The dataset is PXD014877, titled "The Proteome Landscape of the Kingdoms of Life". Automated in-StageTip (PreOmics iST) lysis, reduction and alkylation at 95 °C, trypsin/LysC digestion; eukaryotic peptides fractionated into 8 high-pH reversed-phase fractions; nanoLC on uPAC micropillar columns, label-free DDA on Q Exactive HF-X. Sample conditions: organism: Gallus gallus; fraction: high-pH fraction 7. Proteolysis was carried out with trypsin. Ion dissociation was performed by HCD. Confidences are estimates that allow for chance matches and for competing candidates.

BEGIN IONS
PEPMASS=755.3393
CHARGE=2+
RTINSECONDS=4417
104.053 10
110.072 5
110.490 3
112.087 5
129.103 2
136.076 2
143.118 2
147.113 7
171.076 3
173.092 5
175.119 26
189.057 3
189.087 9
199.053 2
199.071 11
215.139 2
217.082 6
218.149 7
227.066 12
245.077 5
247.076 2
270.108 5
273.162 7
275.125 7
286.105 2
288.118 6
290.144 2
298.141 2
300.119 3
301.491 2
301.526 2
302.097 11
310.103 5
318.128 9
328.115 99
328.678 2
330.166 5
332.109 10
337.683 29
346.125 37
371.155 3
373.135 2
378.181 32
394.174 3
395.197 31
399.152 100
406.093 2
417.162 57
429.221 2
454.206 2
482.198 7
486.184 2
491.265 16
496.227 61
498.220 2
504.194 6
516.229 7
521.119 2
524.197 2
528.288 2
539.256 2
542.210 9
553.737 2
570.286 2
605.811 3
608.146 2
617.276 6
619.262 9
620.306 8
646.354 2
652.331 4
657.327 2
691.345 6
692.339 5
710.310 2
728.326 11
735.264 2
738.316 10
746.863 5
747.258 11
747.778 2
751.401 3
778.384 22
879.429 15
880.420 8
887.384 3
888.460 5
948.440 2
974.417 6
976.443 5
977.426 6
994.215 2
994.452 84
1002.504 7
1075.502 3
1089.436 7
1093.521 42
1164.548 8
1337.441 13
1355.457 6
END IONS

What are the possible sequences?
[+42.0106]-SDTAVDTSAEIC[+57.0215]AK, near certain, 99%

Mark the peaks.
147.113 y(1) | 218.149 y(2) | 378.181 y(3) | 491.265 y(4) | 620.306 y(5) | 691.345 y(6) | 778.384 y(7) | 879.429 y(8) | 994.452 y(9) | 1093.521 y(10) | 1164.548 y(11) | 245.077 b(2) | 346.125 b(3) | 417.162 b(4) | 516.229 b(5) | 129.103 y(1)-18 | 976.443 y(9)-18 | 977.426 y(9)-17 | 1075.502 y(10)-18 | 227.066 b(2)-18 | 328.115 b(3)-18 | 399.152 b(4)-18 | 498.220 b(5)-18 | 217.082 a(2) | 318.128 a(3) | 171.076 int TS-18 | 173.092 int TA | 189.087 int TS | 270.108 int DTA-18 | 288.118 int DTA

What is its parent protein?
Prothymosin alpha (PTMA, A0A1D5PPP9, Gallus gallus), residues 2 to 15.

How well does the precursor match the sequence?
Calc. m/z 755.3405, error -1.6 ppm.

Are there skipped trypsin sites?
Zero missed sites.